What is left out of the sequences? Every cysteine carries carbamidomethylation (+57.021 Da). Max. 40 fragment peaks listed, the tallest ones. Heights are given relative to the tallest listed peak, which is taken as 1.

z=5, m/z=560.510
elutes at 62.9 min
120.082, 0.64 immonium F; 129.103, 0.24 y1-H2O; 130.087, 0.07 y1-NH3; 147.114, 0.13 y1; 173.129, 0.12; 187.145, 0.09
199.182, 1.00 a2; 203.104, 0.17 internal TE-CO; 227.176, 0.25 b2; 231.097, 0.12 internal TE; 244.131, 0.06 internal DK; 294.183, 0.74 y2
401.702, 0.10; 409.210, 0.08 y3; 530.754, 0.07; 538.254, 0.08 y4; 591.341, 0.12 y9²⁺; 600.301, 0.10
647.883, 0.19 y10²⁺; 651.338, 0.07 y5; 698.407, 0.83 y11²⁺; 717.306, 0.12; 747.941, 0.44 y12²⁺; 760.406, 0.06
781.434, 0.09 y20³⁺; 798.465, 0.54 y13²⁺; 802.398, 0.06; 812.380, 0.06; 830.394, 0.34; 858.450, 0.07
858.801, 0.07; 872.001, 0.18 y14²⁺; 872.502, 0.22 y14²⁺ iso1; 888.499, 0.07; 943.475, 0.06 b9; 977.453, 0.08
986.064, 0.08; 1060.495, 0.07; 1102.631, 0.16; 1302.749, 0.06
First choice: LITEDKEGGLFTVTLFRKVIEDFK
Certainty: fairly high, 90%
Theoretical neutral mass: 2797.5266 Da
Explained intensity: 78%
Bond coverage: 14 of 23
Neutral mass: 2797.514 Da

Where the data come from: The sample under study is from Homo sapiens. Enzyme: trypsin. Peptide fragmentation: HCD.